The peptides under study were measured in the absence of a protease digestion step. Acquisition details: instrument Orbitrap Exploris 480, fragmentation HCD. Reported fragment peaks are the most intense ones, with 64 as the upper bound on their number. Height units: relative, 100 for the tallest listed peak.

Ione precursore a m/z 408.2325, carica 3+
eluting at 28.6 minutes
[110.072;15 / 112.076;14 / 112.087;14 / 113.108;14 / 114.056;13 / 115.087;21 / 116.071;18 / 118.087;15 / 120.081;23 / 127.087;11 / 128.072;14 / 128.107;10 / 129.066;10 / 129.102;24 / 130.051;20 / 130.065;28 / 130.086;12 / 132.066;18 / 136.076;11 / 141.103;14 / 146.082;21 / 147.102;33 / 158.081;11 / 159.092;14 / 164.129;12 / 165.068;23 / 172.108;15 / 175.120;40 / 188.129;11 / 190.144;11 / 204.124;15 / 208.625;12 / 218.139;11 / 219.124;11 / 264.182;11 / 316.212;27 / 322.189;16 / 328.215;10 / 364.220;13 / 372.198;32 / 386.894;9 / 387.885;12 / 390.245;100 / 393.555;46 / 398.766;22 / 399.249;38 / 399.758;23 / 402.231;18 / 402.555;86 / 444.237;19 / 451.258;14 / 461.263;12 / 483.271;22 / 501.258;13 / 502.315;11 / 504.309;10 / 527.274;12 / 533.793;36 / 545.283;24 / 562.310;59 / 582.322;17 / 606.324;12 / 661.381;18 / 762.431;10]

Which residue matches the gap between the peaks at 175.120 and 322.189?
With a residue mass of 147.068, phenylalanine (F) matches the gap of 147.069.

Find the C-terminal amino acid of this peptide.
Arginine, i.e. R.

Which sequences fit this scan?
RTWTVTRFR (very strong, 99%)

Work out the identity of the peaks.
immonium R-NH3: 112.087
immonium F: 120.081
immonium W: 159.092
y1: 175.120
y2: 322.189
p-H2O^3: 402.231
p-NH3^3: 402.555
b3: 444.237
b7^2: 451.258
y3-NH3: 461.263
y7^2: 483.271
b4-H2O: 527.274
y8^2: 533.793
b4: 545.283
y4-NH3: 562.310
y5-NH3: 661.381
y6-NH3: 762.431

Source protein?
BTB/POZ domain-containing protein KCTD3 (KCTD3, Q9Y597), residues 445 to 453.

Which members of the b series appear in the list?
b3, b4 and b7.